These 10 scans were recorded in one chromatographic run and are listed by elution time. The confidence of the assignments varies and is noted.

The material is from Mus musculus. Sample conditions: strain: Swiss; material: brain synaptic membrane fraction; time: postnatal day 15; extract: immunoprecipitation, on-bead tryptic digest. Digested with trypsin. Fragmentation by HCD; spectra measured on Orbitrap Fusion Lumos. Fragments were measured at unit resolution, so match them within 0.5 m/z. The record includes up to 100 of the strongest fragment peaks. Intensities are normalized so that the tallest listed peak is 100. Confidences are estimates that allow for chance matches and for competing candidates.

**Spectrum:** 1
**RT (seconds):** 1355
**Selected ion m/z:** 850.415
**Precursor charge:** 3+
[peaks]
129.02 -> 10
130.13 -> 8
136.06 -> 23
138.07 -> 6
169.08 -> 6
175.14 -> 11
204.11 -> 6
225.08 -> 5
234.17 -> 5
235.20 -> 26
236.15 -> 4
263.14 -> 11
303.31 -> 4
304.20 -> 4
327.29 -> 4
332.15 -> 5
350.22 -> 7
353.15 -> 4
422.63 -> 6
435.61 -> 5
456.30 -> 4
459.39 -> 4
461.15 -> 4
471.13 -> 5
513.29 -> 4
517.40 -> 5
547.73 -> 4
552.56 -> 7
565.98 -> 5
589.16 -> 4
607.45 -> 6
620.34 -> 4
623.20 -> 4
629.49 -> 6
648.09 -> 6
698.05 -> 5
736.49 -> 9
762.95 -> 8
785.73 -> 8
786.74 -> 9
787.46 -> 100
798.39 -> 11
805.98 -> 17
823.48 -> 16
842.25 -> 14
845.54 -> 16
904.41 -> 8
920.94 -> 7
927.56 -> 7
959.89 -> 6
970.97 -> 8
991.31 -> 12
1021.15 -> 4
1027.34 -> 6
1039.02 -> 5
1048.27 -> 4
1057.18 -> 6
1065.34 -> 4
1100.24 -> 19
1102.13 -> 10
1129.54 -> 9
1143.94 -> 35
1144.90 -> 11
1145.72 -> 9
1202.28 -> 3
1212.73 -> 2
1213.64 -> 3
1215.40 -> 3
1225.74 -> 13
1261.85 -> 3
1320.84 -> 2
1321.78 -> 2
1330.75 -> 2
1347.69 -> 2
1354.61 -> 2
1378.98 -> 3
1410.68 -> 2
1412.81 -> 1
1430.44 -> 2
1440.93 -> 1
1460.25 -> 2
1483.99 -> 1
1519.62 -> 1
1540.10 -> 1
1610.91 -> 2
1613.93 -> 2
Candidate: VYSSMEQ[Deamidated]LSQHEPKTPVSASGASK (low, 50%); VYSSMEQLSQ[Deamidated]HEPKTPVSASGASK (low, 40%); VYSSMEQLSQHEPKTPVSASGASK picked at isotope +1 (very low, 5%)
Source protein: Microtubule-associated serine/threonine-protein kinase 1 (Mast1, Q9R1L5)
Protein positions: 716-739
Organism: Mus musculus
Fragment assignments under the best match:
y1-H2O	129.02
Imm-Y	136.06
y5 2+	225.08
y2	234.17
a2	235.20
b2	263.14
b3-H2O	332.15
b3	350.22
y7	607.45
a7	798.39
y16 2+	805.98
b14 2+	823.48
y10	904.41
y19 2+	991.31
y20 2+	1057.18
y21 2+	1100.24
y12	1129.54
y22 2+	1143.94
b23 2+	1202.28
y23 2+	1225.74
y16	1610.91

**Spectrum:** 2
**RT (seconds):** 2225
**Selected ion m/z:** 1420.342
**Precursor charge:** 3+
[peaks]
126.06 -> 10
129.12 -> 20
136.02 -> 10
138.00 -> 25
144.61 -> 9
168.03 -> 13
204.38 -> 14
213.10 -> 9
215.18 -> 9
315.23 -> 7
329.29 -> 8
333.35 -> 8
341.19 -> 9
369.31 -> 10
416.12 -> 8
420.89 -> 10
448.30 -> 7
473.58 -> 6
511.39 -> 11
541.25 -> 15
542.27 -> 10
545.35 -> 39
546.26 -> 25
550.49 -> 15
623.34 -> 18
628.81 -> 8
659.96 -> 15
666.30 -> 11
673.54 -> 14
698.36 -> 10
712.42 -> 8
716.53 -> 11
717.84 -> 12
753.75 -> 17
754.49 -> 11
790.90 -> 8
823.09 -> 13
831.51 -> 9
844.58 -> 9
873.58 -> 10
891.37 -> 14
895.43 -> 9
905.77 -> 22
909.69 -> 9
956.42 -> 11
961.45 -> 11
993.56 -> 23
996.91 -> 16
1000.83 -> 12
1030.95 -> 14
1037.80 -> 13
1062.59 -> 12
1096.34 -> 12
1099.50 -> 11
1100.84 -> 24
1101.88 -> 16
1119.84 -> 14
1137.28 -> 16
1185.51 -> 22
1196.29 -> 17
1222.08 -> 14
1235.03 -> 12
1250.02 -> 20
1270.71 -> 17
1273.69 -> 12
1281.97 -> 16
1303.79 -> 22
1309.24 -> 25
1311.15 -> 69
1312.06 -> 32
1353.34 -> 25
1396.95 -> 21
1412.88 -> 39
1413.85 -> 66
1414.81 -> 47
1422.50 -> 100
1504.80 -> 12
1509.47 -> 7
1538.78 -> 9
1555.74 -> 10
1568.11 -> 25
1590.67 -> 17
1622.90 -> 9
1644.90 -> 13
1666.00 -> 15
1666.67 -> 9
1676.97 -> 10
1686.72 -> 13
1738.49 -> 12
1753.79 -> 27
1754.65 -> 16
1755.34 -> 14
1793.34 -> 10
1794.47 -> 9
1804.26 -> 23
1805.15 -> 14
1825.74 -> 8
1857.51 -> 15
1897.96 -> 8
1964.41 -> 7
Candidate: VTKPDLVHQEAVDKEESYESSGEHESLTMESLKPDEGK picked at isotope +1 (high, 90%)
Chemical formula: C180H285N47O70S
Source protein: Microtubule-associated protein 2 (Map2, P20357)
Protein positions: 1120-1157
Organism: Mus musculus
Fragment assignments:
y1-H2O	129.12
Imm-Y	136.02
y3-H2O	315.23
b3	329.29
y3	333.35
y4	448.30
b5	541.25
y5	545.35
y6	673.54
y13 2+	717.84
y8 or b8-NH3	873.58
y19 2+	1030.95
b19 2+	1099.50
b23-H2O 2+	1270.71
b25 2+	1412.88
y25 2+	1413.85
b32 2+	1793.34
b33 2+	1857.51

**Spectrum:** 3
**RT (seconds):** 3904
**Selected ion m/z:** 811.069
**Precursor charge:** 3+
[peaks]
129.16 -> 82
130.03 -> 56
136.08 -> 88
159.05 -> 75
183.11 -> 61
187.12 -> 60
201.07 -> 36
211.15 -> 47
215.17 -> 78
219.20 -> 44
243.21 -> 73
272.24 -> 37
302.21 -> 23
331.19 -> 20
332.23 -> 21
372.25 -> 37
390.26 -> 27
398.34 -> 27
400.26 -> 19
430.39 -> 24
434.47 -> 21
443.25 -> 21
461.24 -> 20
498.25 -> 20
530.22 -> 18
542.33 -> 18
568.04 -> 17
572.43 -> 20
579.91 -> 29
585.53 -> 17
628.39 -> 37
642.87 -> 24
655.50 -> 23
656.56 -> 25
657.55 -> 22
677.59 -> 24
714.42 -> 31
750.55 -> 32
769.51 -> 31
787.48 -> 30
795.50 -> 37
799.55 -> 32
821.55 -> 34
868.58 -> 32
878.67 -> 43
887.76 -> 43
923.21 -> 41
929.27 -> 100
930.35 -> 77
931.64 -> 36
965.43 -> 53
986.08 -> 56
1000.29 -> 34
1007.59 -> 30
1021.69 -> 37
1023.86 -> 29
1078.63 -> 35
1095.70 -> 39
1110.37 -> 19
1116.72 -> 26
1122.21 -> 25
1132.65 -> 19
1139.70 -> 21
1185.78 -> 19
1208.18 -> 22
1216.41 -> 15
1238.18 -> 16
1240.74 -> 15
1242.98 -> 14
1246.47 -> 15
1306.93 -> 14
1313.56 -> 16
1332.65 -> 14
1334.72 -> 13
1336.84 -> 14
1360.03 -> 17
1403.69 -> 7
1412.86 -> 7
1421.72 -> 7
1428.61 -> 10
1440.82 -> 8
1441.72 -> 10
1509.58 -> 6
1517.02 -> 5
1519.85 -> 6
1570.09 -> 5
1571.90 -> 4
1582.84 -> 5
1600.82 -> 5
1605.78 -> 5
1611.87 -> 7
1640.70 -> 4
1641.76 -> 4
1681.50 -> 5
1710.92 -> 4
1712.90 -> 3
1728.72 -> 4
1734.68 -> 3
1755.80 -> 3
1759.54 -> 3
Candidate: ELFALTDAESEEHYHLDVAIK picked at isotope +1 (very high, 99%)
Chemical formula: C109H164N26O37
Source protein: Rho guanine nucleotide exchange factor TIAM1 (Tiam1, Q60610)
Protein positions: 1202-1222
Organism: Mus musculus
Fragment assignments:
y1-H2O	129.16
Imm-Y	136.08
a2	215.17
b2	243.21
y3	331.19
b3-H2O	372.25
b3	390.26
y7 2+	398.34
y4	430.39
b4-H2O	443.25
b4	461.24
b10-H2O 2+	530.22
y11 2+	677.59
y7	795.50
y15 2+	878.67
y16 2+	929.27
y9	1095.70
y12	1440.82
y14	1640.70
y14 isotope	1641.76
y15	1755.80

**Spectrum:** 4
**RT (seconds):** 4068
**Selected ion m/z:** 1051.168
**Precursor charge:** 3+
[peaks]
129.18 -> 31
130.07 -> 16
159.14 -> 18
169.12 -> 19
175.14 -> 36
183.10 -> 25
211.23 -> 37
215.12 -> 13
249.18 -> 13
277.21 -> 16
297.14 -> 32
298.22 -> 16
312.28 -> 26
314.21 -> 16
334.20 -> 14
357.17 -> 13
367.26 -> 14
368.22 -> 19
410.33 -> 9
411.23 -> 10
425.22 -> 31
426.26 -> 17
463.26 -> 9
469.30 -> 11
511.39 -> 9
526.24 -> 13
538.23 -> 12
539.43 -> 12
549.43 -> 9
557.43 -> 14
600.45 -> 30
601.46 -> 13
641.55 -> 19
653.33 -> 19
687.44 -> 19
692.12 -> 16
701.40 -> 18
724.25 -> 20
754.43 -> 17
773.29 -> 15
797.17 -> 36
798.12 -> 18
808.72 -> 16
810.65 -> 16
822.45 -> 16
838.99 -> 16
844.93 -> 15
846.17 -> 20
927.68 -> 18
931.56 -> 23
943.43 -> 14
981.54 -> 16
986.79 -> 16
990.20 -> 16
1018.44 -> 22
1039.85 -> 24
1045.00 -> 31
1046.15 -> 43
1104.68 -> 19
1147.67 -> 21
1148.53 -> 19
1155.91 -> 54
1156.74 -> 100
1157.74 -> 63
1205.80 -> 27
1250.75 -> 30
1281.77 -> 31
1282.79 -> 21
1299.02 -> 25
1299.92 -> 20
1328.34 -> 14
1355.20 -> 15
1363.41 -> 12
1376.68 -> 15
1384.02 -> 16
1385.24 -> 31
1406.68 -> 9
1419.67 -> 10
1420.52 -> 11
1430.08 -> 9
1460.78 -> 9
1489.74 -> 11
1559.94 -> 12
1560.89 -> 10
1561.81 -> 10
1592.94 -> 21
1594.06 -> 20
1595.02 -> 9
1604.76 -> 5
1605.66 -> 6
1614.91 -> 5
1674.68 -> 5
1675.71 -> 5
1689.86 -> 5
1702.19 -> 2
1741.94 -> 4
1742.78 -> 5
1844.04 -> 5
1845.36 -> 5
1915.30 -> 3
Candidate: QGQAGLDAVPTQAATHDNEWEMLSPQLSR picked at isotope +1 (high, 95%)
Chemical formula: C133H208N40O47S
Source protein: Protein prune homolog 2 (Prune2, Q52KR3)
Protein positions: 2687-2715
Organism: Mus musculus
Fragment assignments:
Imm-W	159.14
b2-NH3	169.12
y1	175.14
b3-NH3	297.14
b3	314.21
a4 or y3-H2O	357.17
b4-H2O	367.26
b4-NH3	368.22
b5-NH3	425.22
b6-NH3	538.23
y5	600.45
y5 isotope	601.46
b7-NH3	653.33
y6	687.44
b9-H2O or b17-H2O 2+	822.45
y8	931.56
prec-H2O 3+	1045.00
b20 2+	1046.15
y20 2+	1155.91
y21 2+	1205.80
y23 2+	1299.02
y24 2+	1355.20
y25 2+	1384.02
y26 2+	1419.67
y12	1489.74
y13	1604.76
y13 isotope	1605.66
y14	1741.94
y14 isotope	1742.78

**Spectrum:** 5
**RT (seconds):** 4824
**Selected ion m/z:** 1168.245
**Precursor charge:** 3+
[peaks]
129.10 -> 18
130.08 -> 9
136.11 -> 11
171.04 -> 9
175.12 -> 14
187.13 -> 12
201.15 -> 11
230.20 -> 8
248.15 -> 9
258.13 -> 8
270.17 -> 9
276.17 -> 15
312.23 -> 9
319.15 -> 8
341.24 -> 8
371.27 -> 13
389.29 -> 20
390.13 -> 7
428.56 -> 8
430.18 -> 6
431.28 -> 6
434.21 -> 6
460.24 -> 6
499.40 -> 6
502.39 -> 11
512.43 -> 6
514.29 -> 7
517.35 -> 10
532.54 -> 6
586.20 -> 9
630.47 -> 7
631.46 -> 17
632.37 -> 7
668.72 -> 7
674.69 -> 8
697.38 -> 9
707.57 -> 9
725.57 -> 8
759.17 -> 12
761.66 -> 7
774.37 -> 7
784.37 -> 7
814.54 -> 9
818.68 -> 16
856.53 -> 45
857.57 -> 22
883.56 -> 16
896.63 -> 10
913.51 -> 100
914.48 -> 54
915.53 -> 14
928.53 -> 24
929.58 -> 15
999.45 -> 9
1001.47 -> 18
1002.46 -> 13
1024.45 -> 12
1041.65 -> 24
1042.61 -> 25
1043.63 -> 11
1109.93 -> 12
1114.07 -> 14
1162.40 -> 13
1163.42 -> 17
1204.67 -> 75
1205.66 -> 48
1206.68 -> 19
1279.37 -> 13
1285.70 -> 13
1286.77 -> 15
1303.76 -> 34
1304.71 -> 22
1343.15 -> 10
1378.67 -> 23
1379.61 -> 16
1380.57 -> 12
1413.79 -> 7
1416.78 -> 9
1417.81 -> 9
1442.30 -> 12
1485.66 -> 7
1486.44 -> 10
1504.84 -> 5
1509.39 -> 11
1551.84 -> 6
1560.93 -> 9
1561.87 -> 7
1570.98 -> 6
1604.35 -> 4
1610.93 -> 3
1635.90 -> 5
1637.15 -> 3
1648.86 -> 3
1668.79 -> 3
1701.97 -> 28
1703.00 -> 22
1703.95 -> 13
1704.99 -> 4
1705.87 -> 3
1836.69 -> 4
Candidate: SSLTQSNTSLGSDSTLSSTSGSLVYQGPGAELLTR picked at isotope +1 (high, 90%)
Chemical formula: C145H241N41O59
Source protein: Rab11 family-interacting protein 5 (Rab11fip5, Q8R361)
Protein positions: 243-277
Organism: Mus musculus
Fragment assignments:
Imm-Y	136.11
y1 or b2	175.12
y2-H2O	258.13
b3-H2O	270.17
y2	276.17
b4-H2O or y3-H2O	371.27
y3	389.29
y3 isotope	390.13
b5-H2O	499.40
y4	502.39
b5	517.35
y5	631.46
y5 isotope	632.37
y8	856.53
y8 isotope	857.57
y9	913.51
y9 isotope	914.48
b10-H2O	1001.47
b10-H2O isotope	1002.46
y10	1041.65
y11	1204.67
y11 isotope	1205.66
y12-H2O	1285.70
y12	1303.76
y12 isotope	1304.71
y13	1416.78
y13 isotope	1417.81
a16	1551.84
y15	1560.93
b17-H2O	1648.86

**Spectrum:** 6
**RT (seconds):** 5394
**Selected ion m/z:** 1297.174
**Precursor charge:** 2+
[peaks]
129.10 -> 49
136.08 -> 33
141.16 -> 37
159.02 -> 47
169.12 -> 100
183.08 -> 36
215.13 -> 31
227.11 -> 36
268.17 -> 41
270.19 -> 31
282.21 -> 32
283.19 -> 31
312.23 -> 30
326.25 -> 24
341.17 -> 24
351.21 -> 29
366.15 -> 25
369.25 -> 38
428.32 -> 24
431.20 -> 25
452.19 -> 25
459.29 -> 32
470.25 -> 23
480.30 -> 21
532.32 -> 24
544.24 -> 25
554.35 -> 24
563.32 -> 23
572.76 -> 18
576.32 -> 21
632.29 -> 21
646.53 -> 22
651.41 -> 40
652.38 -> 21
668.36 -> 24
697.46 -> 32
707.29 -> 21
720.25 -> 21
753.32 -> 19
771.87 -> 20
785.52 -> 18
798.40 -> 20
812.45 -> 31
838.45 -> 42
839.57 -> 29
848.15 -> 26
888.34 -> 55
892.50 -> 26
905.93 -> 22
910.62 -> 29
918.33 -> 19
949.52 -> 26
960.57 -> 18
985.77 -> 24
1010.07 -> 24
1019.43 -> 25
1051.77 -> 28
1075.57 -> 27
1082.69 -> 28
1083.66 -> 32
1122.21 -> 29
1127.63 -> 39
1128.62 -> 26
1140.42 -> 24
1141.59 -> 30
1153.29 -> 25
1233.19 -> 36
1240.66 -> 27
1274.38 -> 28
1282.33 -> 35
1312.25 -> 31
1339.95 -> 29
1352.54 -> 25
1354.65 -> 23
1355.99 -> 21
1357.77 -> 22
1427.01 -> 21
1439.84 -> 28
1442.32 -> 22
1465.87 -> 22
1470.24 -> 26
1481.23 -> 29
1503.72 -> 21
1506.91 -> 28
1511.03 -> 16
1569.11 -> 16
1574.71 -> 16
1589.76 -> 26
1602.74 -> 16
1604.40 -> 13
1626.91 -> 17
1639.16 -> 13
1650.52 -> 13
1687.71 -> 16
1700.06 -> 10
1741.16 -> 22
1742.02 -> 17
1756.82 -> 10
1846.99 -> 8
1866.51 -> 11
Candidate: TSVAQTHLEDAGAAIAAAEAAVQQLR picked at isotope +1 (low, 60%); other (low, 40%)
Fragment assignments:
b3-H2O or y2-H2O	270.19
b4-H2O	341.17
a5	459.29
b5-NH3	470.25
y4	544.24
a7 or y6-NH3	697.46
b7-H2O	707.29
y7	785.52
b8	838.45
b8 isotope	839.57
b9-H2O	949.52
y9	985.77
b10	1082.69
y11	1127.63
y11 isotope	1128.62
y12	1240.66
b14	1352.54
y15	1439.84
b15	1465.87
y16	1511.03
b17-H2O	1589.76

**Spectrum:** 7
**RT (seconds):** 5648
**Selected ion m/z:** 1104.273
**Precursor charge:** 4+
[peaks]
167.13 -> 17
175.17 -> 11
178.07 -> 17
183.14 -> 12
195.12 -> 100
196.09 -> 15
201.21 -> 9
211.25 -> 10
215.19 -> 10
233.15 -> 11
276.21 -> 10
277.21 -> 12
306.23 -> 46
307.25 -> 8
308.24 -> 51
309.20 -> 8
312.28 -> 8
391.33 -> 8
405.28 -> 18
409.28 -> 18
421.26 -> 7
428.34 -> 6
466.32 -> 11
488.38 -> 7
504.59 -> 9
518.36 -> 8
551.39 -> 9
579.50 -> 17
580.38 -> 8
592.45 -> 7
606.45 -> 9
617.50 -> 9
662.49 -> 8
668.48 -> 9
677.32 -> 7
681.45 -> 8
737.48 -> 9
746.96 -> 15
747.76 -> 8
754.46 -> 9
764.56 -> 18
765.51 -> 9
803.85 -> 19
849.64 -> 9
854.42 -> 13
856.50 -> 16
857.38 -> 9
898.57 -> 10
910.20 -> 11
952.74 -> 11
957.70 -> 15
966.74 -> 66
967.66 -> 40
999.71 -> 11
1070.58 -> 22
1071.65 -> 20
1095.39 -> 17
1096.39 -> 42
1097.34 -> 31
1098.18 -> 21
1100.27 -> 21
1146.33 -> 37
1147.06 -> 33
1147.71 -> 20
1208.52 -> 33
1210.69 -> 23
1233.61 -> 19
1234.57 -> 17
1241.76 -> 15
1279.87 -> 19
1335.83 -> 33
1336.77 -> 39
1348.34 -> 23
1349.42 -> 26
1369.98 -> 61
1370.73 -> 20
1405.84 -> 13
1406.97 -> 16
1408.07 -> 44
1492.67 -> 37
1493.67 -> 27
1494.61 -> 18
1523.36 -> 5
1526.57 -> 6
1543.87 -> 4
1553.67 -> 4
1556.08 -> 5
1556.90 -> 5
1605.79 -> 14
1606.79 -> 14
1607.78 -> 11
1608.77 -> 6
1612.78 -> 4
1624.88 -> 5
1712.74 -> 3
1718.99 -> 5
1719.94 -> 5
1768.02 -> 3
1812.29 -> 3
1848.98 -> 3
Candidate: GHITGLTGVMEFREDSSN[Deamidated]PYVQFEILGTTYSETFGKDMR (moderate, 75%); other (very low, 25%)
Fragment assignments:
a2	167.13
y1	175.17
b2	195.12
y3 2+	211.25
y2	306.23
b3	308.24
b4-H2O	391.33
b4	409.28
y3	421.26
b5	466.32
a6	551.39
b6	579.50
b6 isotope	580.38
y5	606.45
y10 2+	617.50
b7-H2O	662.49
b19 3+	677.32
b8	737.48
y13 2+	746.96
y7	854.42
b23 3+	856.50
y9	1070.58
b21 2+	1146.33
b22 2+	1210.69
y10	1233.61
y10 isotope	1234.57
y21 2+	1241.76
y36 3+	1369.98
y13	1492.67
y13 isotope	1493.67
y14	1605.79
y14 isotope	1606.79
y15	1718.99
y15 isotope	1719.94

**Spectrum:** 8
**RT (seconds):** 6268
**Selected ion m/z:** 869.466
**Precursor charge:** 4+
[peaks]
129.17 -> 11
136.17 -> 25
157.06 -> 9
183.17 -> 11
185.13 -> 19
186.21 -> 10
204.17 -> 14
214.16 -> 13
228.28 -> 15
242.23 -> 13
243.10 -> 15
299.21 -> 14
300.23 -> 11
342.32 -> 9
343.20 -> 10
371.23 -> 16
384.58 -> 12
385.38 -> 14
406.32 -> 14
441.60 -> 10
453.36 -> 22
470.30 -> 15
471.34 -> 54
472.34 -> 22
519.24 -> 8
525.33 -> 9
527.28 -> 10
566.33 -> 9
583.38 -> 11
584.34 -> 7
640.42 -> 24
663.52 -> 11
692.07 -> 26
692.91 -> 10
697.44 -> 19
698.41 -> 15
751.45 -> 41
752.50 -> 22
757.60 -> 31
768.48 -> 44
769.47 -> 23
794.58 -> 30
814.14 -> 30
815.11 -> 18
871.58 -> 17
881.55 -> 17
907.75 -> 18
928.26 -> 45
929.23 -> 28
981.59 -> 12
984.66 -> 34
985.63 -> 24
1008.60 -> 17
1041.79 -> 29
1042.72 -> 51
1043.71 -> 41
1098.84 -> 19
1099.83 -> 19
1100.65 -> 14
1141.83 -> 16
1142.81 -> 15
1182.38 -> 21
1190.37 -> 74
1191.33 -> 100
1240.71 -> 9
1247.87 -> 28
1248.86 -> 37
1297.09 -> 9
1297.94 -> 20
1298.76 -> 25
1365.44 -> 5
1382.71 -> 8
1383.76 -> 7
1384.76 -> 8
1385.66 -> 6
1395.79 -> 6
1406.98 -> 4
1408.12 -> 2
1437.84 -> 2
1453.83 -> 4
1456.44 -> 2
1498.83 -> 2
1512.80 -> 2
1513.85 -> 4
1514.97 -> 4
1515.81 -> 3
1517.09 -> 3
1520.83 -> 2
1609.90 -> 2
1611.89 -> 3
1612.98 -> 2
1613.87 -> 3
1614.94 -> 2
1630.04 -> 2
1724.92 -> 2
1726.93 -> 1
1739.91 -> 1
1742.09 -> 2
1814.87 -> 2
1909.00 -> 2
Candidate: QLEVINAIVDPSLNLDLLMGNRAPSGSGQPGLGK picked at isotope +1 (moderate, 80%); LQEVINAIVDPSLNLDLLMGNRAPSGSGQPGLGK picked at isotope +1 (very low, 10%)
Fragment assignments under the best match:
y1-H2O	129.17
y2	204.17
a2	214.16
b2	242.23
y3-H2O	299.21
a3	343.20
b3	371.23
y5-H2O or b4-NH3	453.36
b4	470.30
y5	471.34
y5 isotope	472.34
b5-NH3	566.33
b5	583.38
b12 2+	640.42
y14 2+	663.52
y15 2+	692.07
b6	697.44
b7-NH3	751.45
b7-NH3 isotope	752.50
y16 2+	757.60
b7	768.48
b7 isotope	769.47
y17 2+	814.14
b8	881.55
y19 2+	928.26
y11 or y20 2+	984.66
y21 2+	1041.79
y23 2+	1141.83
y24 2+	1190.37
y25 2+	1247.87
y26 2+	1297.09
y15	1382.71
y15 isotope	1383.76
y16	1513.85
y16 isotope	1514.97
y18	1739.91

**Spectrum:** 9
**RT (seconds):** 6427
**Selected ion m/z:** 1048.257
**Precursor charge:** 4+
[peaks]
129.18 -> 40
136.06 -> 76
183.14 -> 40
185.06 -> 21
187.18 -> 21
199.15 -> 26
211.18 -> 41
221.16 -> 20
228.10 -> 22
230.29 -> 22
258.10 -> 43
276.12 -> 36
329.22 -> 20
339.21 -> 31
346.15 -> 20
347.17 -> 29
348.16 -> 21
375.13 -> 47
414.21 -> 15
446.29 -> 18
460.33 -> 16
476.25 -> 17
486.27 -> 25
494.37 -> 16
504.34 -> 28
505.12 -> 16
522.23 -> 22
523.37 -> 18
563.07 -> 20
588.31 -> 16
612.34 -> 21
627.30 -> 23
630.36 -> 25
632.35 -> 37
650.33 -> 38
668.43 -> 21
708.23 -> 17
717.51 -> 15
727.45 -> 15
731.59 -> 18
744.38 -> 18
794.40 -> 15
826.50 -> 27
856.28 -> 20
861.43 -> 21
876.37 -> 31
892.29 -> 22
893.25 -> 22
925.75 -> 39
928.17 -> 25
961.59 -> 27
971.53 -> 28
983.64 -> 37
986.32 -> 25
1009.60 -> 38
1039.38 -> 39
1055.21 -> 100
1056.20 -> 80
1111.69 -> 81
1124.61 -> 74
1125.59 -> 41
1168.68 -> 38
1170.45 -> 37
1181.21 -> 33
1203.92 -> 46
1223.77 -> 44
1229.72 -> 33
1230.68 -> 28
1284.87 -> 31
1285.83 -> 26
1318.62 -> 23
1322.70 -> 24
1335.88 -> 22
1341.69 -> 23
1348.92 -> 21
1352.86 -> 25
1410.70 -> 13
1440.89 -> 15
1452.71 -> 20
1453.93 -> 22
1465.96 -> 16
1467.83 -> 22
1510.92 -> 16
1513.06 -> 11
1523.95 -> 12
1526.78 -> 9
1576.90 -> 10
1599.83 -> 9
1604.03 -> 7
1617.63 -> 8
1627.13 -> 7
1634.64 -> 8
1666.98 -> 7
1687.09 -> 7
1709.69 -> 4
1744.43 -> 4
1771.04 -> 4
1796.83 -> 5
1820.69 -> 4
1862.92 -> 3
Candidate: GSMVFQPLQINNYQYAILGSDYSFTQVYNWDAEKAK picked at isotope +1 (high, 90%); GSMVFQPLQINNYQYAILGSDYSFTQ[Deamidated]VYNWDAEKAK (very low, 5%)
Chemical formula: C192H278N46O58S
Source protein: Leucine-rich glioma-inactivated protein 1 (Lgi1, Q9JIA1)
Protein positions: 475-510
Organism: Mus musculus
Fragment assignments under the best match:
y1-H2O	129.18
Imm-Y	136.06
b3-H2O	258.10
b3	276.12
y3-NH3	329.22
y3	346.15
a4	347.17
b4	375.13
b5-H2O	504.34
b5	522.23
y9 2+	563.07
y10 2+	612.34
b6-H2O	632.35
b6	650.33
y15 2+	925.75
b16 2+	928.17
y8	961.59
b9-NH3	971.53
y18 2+	1055.21
y19 2+	1111.69
y9	1124.61
y9 isotope	1125.59
b21 2+	1170.45
y21 2+	1203.92
y10	1223.77
y22 2+	1284.87
b25-H2O 2+	1410.70
y12	1452.71
y13	1599.83
b14-NH3	1604.03
y14	1687.09

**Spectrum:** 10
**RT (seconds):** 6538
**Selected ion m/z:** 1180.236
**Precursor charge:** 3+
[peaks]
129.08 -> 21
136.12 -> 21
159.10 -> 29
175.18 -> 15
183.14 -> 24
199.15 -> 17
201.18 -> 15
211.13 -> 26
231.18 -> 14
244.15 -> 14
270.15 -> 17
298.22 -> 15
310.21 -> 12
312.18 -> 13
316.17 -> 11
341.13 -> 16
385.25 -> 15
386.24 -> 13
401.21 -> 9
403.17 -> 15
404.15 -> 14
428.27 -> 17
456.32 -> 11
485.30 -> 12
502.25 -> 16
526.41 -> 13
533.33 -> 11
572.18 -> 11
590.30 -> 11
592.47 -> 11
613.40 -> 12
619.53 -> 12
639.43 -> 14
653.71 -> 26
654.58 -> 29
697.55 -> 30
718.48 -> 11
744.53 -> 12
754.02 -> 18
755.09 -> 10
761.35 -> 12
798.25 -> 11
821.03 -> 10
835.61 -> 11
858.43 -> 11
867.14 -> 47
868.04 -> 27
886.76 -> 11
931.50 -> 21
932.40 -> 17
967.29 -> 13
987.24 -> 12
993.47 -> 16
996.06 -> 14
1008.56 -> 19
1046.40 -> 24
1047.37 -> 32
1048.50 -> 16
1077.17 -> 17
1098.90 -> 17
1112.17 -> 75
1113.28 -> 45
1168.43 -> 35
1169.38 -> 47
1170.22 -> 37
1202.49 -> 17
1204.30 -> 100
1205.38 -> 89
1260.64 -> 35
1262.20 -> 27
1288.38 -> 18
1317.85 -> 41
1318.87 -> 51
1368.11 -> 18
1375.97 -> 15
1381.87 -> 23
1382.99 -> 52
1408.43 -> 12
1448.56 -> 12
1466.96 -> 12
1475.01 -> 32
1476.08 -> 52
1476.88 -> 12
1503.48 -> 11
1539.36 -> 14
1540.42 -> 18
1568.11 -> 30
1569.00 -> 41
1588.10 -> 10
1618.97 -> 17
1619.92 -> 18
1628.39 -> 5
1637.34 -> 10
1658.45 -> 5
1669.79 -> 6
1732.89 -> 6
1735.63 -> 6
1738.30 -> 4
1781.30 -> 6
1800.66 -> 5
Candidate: SSQTGEWQNIAIMTEEPELSPAYLISEAMRR picked at isotope +1 (high, 85%); other (very low, 15%)
Chemical formula: C152H241N41O52S2
Source protein: Glucose-fructose oxidoreductase domain-containing protein 1 (Gfod1, Q3UHD2)
Protein positions: 353-383
Organism: Mus musculus
Fragment assignments:
Imm-Y	136.12
Imm-W	159.10
y1 or b2	175.18
y4	533.33
b6-H2O	572.18
b6	590.30
y12 2+	697.55
y13 2+	754.02
y15 2+	867.14
y16 2+	931.50
y17 2+	996.06
y18 2+	1046.40
y19 2+	1112.17
y20 2+	1168.43
b11	1202.49
y21 2+	1204.30
y22 2+	1260.64
y23 2+	1317.85
y24 2+	1381.87
y25 2+	1475.01
b27 2+	1503.48
y27 2+	1568.11
y15	1732.89